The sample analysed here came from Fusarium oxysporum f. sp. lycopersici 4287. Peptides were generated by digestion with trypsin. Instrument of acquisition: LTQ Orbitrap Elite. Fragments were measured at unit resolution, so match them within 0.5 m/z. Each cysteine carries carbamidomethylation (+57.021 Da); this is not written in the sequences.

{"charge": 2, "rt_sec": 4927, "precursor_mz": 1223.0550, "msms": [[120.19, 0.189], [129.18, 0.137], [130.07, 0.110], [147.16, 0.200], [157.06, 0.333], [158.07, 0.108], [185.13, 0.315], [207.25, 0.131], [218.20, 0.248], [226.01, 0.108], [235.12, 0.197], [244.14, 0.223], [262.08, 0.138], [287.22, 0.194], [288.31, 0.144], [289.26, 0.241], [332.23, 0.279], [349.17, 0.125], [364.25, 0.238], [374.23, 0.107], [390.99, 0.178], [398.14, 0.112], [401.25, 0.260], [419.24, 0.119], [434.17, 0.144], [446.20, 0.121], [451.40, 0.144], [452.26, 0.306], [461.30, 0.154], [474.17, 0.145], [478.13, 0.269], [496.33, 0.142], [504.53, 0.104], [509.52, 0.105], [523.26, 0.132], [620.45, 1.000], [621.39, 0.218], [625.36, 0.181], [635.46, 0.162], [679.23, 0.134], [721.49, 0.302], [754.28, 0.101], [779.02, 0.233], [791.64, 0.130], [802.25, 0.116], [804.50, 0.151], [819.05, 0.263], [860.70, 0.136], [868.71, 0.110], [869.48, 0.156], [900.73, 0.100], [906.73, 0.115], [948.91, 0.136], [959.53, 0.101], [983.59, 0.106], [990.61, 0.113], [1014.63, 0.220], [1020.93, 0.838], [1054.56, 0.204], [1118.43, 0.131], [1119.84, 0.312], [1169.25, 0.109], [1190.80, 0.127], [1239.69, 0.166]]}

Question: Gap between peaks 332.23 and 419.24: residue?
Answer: The spacing comes out at 87.01. That corresponds to serine (S), residue mass 87.03.

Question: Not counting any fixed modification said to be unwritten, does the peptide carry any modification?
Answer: Yes. To be listed: oxidation on M16.

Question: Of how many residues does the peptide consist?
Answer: 23 amino acid residues.

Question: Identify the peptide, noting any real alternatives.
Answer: AIFSFNEPDNAGQADM[Oxidation]TPAYAAK, 0.99

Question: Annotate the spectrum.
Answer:
m/z 120.19: imm. F
m/z 129.18: y1-H2O
m/z 147.16: y1
m/z 157.06: a2
m/z 185.13: b2
m/z 218.20: y2
m/z 289.26: y3
m/z 332.23: b3
m/z 401.25: b4-H2O
m/z 419.24: b4
m/z 452.26: y4
m/z 523.26: y5
m/z 620.45: y6 or y12++
m/z 721.49: y7
m/z 819.05: y16++
m/z 983.59: y9
m/z 1054.56: y10
m/z 1118.43: b10-NH3
m/z 1239.69: y12

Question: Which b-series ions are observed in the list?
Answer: b2, b3 and b4.

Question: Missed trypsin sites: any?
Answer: Count: 0.